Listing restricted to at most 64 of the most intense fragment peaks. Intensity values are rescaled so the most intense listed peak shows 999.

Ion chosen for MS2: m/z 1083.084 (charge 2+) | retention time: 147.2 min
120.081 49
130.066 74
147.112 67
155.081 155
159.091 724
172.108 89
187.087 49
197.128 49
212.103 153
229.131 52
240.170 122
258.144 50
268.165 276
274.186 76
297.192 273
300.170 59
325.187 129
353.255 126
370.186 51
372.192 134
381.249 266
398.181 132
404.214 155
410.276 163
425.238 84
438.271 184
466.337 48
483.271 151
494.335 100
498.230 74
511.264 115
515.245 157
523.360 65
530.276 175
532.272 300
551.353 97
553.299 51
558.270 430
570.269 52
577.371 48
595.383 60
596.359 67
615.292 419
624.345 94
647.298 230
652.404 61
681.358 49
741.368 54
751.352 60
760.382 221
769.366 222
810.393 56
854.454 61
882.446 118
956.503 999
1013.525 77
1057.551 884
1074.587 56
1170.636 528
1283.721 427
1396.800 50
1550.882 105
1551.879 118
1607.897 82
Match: [Gln->pyro-Glu]-QFLWGPGLLITPVLDQGAEK
Confidence: 0.99
Other possibilities: none close
Modified residues: cyclisation to pyroglutamate on the N-terminus
Molecular formula: C103H157N23O28
Share of listed intensity explained: 78%
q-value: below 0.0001
Protein match: Sucrase-isomaltase, intestinal (Mgam, A0A571BF69)
Precursor neutral mass: 2164.153 Da
Annotation: 956.50 is y9 | 1057.55 is y10 | 159.09 is W immonium | 1170.64 is y11 | 558.27 is b4 | 1283.72 is y12 | 615.29 is b5 | 532.27 is y5 | 268.17 is int. PGL | 381.25 is int. PGLL | 647.30 is y6 | 769.37 is b7 | 760.38 is y7 | 530.28 is a4 | 515.25 is y5-NH3 | 404.21 is y4 | 155.08 is int. GP | 212.10 is int. GPG | 372.19 is b3 | 398.18 is int. WGPG | 325.19 is int. GPGL | 882.45 is b8 | 1551.88 is y15+i | 1550.88 is y15 | 494.34 is int. PGLLI | 425.24 is int. PVLD | 1607.90 is y16 | 147.11 is y1 | 854.45 is a8 | 595.38 is int. PGLLIT | 751.35 is b7-H2O | 300.17 is int. LW | 741.37 is a7 | 553.30 is int. PVLDQ | 1396.80 is y13 | 258.14 is y2-H2O | 197.13 is int. PV | 120.08 is F immonium

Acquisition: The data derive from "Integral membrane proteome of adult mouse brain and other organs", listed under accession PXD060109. In terms of species, the sample is from Mus musculus. Experimental condition: genotype: wild type; material: intestine; extract: integral membrane fraction (carbonate-extracted); time: adult. Protease used: trypsin.